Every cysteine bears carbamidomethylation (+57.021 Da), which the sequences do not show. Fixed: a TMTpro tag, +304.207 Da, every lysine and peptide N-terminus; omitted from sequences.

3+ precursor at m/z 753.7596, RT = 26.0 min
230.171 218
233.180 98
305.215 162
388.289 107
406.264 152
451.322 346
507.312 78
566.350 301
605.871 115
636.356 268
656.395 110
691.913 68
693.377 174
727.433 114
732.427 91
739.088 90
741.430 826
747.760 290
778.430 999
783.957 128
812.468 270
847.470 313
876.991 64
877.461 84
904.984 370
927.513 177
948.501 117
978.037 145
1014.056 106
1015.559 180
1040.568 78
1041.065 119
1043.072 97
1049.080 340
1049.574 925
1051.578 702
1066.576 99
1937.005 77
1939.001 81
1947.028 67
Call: TTEGPSATKPDDK
Confidence: 99%
Modifications: only the fixed ones | Molecular formula: C79[13C]21H166N18[15N]6O33 | Calculated monoisotopic mass: 2258.2576 Da | Mass error: -0.3 ppm | Explained intensity: 60% | Cleavages seen: 10 of 12 | From protein: Microtubule-associated protein 6 (Map6, Q7TSJ2) | Location: 541-553 | Species: Mus musculus | Order not fixed by the main ion series: P5-S6, P10-D11
Interpreted peaks:
mz,ion
305.22,whole tag
406.26,b1
451.32,y1
507.31,b2
566.35,y2
605.87,y5^2+
636.36,b3
656.40,y6^2+
691.91,y7^2+
693.38,b4
732.43,b9-18^2+
741.43,b9^2+
747.76,prec-18^3+
778.43,y4
783.96,y9^2+
812.47,y10^2+
847.47,b11^2+
876.99,y11^2+
877.46,b6
904.98,b12^2+
927.51,y12^2+
948.50,b7

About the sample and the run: Sample species: Mus musculus. Sample details: extract: streptavidin-enriched biotinylated proteins; fraction: fraction 5. Proteolytic enzyme: trypsin. Peptide fragmentation: HCD.